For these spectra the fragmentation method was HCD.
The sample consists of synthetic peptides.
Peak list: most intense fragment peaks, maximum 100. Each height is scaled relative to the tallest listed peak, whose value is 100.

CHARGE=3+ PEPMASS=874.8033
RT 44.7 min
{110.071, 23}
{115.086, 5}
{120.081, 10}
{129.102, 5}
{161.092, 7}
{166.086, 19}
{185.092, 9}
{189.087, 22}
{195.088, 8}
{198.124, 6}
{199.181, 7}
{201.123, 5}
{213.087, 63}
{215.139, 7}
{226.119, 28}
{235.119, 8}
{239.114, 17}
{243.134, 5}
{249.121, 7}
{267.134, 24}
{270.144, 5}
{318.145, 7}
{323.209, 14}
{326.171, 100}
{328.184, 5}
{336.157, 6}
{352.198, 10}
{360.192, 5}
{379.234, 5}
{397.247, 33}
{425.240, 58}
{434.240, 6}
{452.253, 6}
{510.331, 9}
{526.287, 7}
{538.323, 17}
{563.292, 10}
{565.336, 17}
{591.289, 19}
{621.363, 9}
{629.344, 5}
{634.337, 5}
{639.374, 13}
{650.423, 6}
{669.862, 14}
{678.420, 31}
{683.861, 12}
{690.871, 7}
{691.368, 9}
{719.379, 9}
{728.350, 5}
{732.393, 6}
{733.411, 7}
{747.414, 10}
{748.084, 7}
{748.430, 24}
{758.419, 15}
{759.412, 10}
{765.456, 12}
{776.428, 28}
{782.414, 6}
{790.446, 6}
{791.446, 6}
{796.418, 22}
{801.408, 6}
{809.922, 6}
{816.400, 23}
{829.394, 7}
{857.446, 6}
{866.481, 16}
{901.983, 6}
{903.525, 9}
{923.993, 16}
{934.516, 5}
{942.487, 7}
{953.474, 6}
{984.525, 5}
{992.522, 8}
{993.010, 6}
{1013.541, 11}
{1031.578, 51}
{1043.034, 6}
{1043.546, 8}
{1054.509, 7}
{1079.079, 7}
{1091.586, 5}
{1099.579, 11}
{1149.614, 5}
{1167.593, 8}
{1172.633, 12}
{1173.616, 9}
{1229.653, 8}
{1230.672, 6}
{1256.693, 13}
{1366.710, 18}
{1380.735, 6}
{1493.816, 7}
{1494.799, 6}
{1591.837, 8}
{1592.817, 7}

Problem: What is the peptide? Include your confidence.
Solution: PDLVITHPALDGHPQPPKELISTF [0.99]

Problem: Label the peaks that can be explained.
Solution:
b3: 326.171
b2: 213.087
b4: 425.240
y9: 1031.578
a4: 397.247
internal-PPKELI: 678.420
b7: 776.428
internal-PQ: 226.119
y2: 267.134
immonium H: 110.071
internal-ST: 189.087
b15^2+: 796.418
y1: 166.086
internal-PALDGH: 591.289
b13: 1366.710
b5: 538.323
internal-PPKEL: 565.336
internal-TH: 239.114
y17^2+: 923.993
b7-H2O: 758.419
internal-PPK: 323.209
b6: 639.374
y11: 1256.693
b11: 1172.633
b13^2+: 683.861
y20^2+: 1099.579
immonium F: 120.081
internal-ITH: 352.198
a2: 185.092
b6-H2O: 621.363
y6-H2O: 691.368
a5: 510.331
b15: 1591.837
internal-HP: 235.119
y18^2+: 992.522
b12: 1229.653
internal-GH: 195.088
internal-IT: 215.139
y2-H2O: 249.121
internal-ST-CO: 161.092
y3-H2O: 336.157
internal-PQ-CO: 198.124
internal-PPKE: 452.253
y19^2+: 1043.034
b14^2+: 732.393
internal-DLV: 328.184
y8: 934.516
internal-EL: 243.134
internal-IS: 201.123

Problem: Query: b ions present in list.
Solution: b2, b3, b4, b5, b6, b7, b11, b12, b13, b14 and b15.

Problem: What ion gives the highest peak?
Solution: mz=326.171; ion=b3; description=the first 3 residues (PDL), charge 1+